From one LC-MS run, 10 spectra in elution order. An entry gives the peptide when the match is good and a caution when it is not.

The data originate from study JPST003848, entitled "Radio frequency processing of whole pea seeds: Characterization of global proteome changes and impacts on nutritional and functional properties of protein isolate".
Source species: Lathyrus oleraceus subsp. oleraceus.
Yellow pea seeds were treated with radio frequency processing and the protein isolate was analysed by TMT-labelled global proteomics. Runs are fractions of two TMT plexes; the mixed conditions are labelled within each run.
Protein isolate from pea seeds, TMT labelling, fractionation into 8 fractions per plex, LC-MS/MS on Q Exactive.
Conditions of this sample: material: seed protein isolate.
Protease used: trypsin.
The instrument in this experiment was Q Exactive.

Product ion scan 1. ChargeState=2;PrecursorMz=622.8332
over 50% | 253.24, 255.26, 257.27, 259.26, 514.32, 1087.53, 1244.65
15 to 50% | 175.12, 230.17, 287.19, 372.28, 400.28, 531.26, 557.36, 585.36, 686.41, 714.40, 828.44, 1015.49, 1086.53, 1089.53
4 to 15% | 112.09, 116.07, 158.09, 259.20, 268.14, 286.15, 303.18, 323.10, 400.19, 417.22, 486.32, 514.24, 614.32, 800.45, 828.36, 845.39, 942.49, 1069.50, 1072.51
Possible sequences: {"(tmt)-GINAENNQR": "very high"}
Modified residues: a TMT 6/10/11-plex tag on the N-terminus
Labelled peaks: 1244.65 [precursor], 514.32 [b_3], 230.17 [intact tag], 287.19 [b_1], 714.40 [b_5], 585.36 [b_4], 175.12 [y_1], 531.26 [y_4], 400.28 [b_2], 557.36 [a_4], 372.28 [a_2], 686.41 [a_5], 828.44 [b_6], 845.39 [y_7], 400.19 [y_3-NH3], 514.24 [y_4-NH3], 158.09 [y_1-NH3], 286.15 [y_2-NH3], 259.20 [a_1], 303.18 [y_2], 942.49 [b_7], 828.36 [y_7-NH3], 112.09 [imm(R-NH3)], 614.32 [precursor-NH3^2], 417.22 [y_3], 800.45 [a_6], 486.32 [a_3]

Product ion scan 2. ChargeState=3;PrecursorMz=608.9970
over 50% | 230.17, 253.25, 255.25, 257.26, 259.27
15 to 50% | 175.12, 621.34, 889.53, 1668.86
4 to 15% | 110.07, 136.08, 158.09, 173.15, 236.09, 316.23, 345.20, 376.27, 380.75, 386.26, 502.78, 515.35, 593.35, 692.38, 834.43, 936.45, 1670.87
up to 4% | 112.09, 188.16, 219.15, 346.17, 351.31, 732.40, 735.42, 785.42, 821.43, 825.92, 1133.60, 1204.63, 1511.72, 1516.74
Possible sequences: {"(tmt)-YK(succ)AEDEEVK(tmt)R": "high"}
Modified residues: a TMT 6/10/11-plex tag on the N-terminus, succinylation on K2 and a TMT 6/10/11-plex tag on K9
Organism: Pisum sativum
Labelled peaks: 230.17 [intact tag], 175.12 [y_1], 889.53 [y_5], 621.34 [b_2], 936.45 [b_5], 136.08 [imm(Y)], 158.09 [y_1-NH3], 692.38 [b_3], 380.75 [y_4^2], 316.23 [y_3^2], 593.35 [a_2], 502.78 [y_6^2], 515.35 [y_2-NH3], 821.43 [b_4], 112.09 [imm(R-NH3)], 1133.60 [y_7], 1204.63 [y_8]

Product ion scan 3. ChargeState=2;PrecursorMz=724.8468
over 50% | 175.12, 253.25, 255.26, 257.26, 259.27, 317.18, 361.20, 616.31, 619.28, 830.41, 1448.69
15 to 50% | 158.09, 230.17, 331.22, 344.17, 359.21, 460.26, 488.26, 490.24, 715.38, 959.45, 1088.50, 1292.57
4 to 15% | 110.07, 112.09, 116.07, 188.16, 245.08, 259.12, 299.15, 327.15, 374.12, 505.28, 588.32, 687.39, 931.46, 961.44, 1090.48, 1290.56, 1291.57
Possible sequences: {"(tmt)-EEQVDEEWR": "very high"}
Modified residues: a TMT 6/10/11-plex tag on the N-terminus
Labelled peaks: 361.20 [y_2], 830.41 [b_5], 619.28 [y_4], 1448.69 [precursor], 175.12 [y_1], 616.31 [b_3], 230.17 [intact tag], 488.26 [b_2], 359.21 [b_1], 959.45 [b_6], 1088.50 [b_7], 344.17 [y_2-NH3], 331.22 [a_1], 158.09 [y_1-NH3], 490.24 [y_3], 460.26 [a_2], 715.38 [b_4], 588.32 [a_3], 961.44 [y_7], 931.46 [a_6], 1090.48 [y_8], 245.08 [int. DE], 687.39 [a_4], 112.09 [imm(R-NH3)], 374.12 [int. DEE]

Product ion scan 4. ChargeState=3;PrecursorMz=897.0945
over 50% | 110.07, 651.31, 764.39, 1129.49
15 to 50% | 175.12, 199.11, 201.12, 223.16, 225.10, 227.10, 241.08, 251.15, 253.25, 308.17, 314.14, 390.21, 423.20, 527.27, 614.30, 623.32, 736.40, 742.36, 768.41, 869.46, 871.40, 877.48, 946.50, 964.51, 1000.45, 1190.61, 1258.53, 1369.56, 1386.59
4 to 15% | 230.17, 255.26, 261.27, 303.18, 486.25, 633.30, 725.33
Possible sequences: {"VEDGLHIISPELQEEEEQSHSQR": "very high"}
Modified residues: none
Labelled peaks: 651.31 [b_6], 110.07 [imm(H)], 764.39 [b_7], 1129.49 [y_9], 1258.53 [y_10], 614.30 [y_5], 623.32 [a_6], 390.21 [y_3], 871.40 [y_7], 877.48 [b_8], 1000.45 [y_8], 227.10 [int. PE], 736.40 [a_7], 527.27 [y_4], 742.36 [y_6], 964.51 [b_9], 223.16 [int. LH-CO], 175.12 [y_1], 946.50 [b_9-H2O], 1369.56 [y_11-NH3], 1190.61 [b_11], 251.15 [int. LH], 225.10 [int. SH], 423.20 [int. DGLH], 1386.59 [y_11], 201.12 [a_2], 308.17 [int. GLH], 314.14 [int. SPE], 199.11 [int. PE-CO], 725.33 [y_6-NH3], 633.30 [b_6-H2O], 303.18 [y_2]

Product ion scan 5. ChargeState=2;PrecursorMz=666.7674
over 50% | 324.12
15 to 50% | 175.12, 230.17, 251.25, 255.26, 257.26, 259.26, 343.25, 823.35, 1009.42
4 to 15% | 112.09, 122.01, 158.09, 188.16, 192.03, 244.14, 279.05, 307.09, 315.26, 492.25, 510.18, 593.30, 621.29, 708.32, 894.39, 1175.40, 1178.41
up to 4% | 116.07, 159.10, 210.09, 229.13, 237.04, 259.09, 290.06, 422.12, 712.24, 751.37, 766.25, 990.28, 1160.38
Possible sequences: {"[+229.1629]-LC[+45.9877]ESDADC[+45.9877]R": "high"}
Labelled peaks: 324.12 [y_2], 230.17 [intact tag], 823.35 [b_5], 343.25 [b_1], 1009.42 [b_7], 175.12 [y_1], 315.26 [a_1], 158.09 [y_1-NH3], 307.09 [y_2-NH3], 621.29 [b_3], 510.18 [y_4], 492.25 [b_2], 593.30 [a_3], 894.39 [b_6], 708.32 [b_4], 112.09 [imm(R-NH3)], 279.05 [int. C[+45.9877]E], 712.24 [y_6], 990.28 [y_8], 422.12 [y_3-NH3]

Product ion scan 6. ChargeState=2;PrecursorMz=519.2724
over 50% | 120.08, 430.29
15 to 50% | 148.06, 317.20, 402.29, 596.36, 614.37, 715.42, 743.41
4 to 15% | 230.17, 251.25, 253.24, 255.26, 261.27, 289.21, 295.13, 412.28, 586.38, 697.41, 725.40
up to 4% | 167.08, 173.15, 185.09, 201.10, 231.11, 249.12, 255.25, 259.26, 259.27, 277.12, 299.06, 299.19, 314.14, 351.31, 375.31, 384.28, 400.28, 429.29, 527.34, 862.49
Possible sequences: {"(tmt)-SLPSEFE": "very high"}
Modified residues: a TMT 6/10/11-plex tag on the N-terminus
Labelled peaks: 120.08 [imm(F)], 430.29 [b_2], 317.20 [b_1], 715.42 [a_5], 743.41 [b_5], 148.06 [y_1], 402.29 [a_2], 614.37 [b_4], 596.36 [b_4-H2O], 230.17 [intact tag], 295.13 [y_2], 586.38 [a_4], 289.21 [a_1], 412.28 [b_2-H2O], 725.40 [b_5-H2O], 527.34 [b_3], 167.08 [int. PS-H2O], 185.09 [int. PS], 277.12 [y_2-H2O], 314.14 [int. PSE]

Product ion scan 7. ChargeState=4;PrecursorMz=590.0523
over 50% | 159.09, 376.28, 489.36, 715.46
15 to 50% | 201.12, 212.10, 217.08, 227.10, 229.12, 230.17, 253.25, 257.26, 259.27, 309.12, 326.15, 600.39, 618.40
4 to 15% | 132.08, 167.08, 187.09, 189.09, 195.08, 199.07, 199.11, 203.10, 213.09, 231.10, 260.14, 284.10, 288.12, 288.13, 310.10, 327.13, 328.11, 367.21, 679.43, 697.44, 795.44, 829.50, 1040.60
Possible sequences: {"VESEAGLTETWNPNNPELK(tmt)": "high"}
Modified residues: a TMT 6/10/11-plex tag on K19
Labelled peaks: 715.46 [y_4], 489.36 [y_2], 376.28 [y_1], 159.09 [imm(W)], 212.10 [int. NP], 201.12 [a_2], 618.40 [y_3], 229.12 [b_2], 326.15 [int. NPN], 230.17 [intact tag], 600.39 [y_3-H2O], 227.10 [int. PE], 217.08 [int. ES], 199.11 [int. PE-CO], 697.44 [y_4-H2O], 231.10 [int. TE], 288.13 [int. TW], 288.12 [int. SEA], 213.09 [int. TE-H2O], 199.07 [int. ES-H2O], 829.50 [y_5], 260.14 [int. TW-CO], 1040.60 [y_7], 203.10 [int. TE-CO], 189.09 [int. ES-CO]

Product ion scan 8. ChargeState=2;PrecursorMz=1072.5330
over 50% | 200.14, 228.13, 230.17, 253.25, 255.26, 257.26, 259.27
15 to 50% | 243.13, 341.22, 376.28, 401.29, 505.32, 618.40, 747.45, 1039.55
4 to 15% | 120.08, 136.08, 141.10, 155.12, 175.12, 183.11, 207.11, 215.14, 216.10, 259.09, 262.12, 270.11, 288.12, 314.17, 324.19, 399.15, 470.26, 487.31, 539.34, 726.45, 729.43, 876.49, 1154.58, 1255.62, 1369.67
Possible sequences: {"NILEASFNTDYEEIEK(tmt)": "very high"}
Modified residues: a TMT 6/10/11-plex tag on K16
Labelled peaks: 200.14 [a_2], 228.13 [b_2], 230.17 [intact tag], 376.28 [y_1], 505.32 [y_2], 341.22 [b_3], 618.40 [y_3], 243.13 [int. LE], 1039.55 [y_6], 747.45 [y_4], 876.49 [y_5], 270.11 [int. EAS-H2O], 120.08 [imm(F)], 215.14 [int. LE-CO], 314.17 [int. LEA], 1369.67 [y_9], 216.10 [int. NT], 1255.62 [y_8], 729.43 [y_4-H2O], 470.26 [b_4], 487.31 [y_2-H2O], 262.12 [int. FN], 259.09 [int. EE], 1154.58 [y_7], 288.12 [int. EAS], 136.08 [imm(Y)], 324.19 [b_3-NH3]

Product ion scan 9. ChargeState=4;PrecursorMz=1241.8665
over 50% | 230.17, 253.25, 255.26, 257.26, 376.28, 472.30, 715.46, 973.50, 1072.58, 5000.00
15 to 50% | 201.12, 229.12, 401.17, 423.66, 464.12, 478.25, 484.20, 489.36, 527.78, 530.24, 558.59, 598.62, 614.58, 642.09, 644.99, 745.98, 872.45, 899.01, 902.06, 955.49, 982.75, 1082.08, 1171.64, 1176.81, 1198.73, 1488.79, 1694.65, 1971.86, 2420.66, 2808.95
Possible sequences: {"(tmt)-LEPSSETVVEESNLEPSSETVVEESSGDQEEAEEK(tmt)PEIK(tmt) as its M+1 isotope": "low", "(tmt)-LEPSSETVVEESN(deam)LEPSSETVVEESSGDQEEAEEK(tmt)PEIK(tmt)": "very low"}
The extra dalton could be deamidation or an isotope peak.
Labelled peaks, taking the likeliest candidate: 230.17 [intact tag], 715.46 [y_4], 1072.58 [b_8], 973.50 [b_7], 472.30 [b_2], 376.28 [y_1], 955.49 [b_7-H2O], 1171.64 [b_9], 872.45 [b_6], 489.36 [y_2], 401.17 [int. EPSS]

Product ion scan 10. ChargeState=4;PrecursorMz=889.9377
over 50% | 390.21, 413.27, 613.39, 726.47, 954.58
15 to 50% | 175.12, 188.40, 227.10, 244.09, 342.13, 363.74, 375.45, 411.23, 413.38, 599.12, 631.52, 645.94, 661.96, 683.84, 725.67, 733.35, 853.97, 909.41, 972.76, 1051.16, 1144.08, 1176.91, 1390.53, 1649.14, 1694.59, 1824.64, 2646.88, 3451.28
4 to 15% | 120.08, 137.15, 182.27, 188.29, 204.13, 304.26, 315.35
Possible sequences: {"(tmt)-LVGNIVEILEMNPEDEAEEDGANIDLDSQR": "low"}
Labelled peaks: 726.47 [b_5], 613.39 [b_4], 954.58 [b_7], 390.21 [y_3], 733.35 [y_6], 342.13 [int. PED], 175.12 [y_1], 244.09 [int. DGA]